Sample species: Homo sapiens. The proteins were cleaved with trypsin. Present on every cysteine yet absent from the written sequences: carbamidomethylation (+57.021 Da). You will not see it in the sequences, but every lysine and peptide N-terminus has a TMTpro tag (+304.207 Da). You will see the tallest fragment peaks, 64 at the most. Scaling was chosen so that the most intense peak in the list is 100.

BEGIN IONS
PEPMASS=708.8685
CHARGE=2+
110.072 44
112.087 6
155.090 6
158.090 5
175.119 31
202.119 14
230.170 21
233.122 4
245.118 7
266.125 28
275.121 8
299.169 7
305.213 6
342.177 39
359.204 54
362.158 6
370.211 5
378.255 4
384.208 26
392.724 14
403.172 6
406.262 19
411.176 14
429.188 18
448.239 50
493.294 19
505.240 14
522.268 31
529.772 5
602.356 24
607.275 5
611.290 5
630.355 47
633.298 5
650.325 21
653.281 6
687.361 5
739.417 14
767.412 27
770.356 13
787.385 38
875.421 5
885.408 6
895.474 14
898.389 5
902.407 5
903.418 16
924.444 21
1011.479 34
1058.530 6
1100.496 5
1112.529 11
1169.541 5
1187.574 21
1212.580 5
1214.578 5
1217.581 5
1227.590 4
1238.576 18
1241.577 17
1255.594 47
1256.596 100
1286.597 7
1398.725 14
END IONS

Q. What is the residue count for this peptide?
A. It has 9 residues.

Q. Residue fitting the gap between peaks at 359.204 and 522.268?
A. The peaks are 163.064 apart, matching tyrosine (Y) with residue mass 163.063.

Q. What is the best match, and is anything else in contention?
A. TSHHQYPSR
Reliability: near certain

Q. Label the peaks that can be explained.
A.
y1	175.119
y3	359.204
y4	522.268
y5	650.325
y6	787.385
y7	924.444
y8	1011.479
b1	406.262
b2	493.294
b3	630.355
b4	767.412
b4²⁺	384.208
b5	895.474
b5²⁺	448.239
b6	1058.530
b6²⁺	529.772
y3-NH3	342.177
y4-NH3	505.240
y5-NH3	633.298
y6-NH3	770.356
a3	602.356
a4	739.417
internal HQ	266.125
internal SHH	362.158
internal HQY	429.188
immonium H	110.072
immonium R-NH3	112.087
whole tag	305.213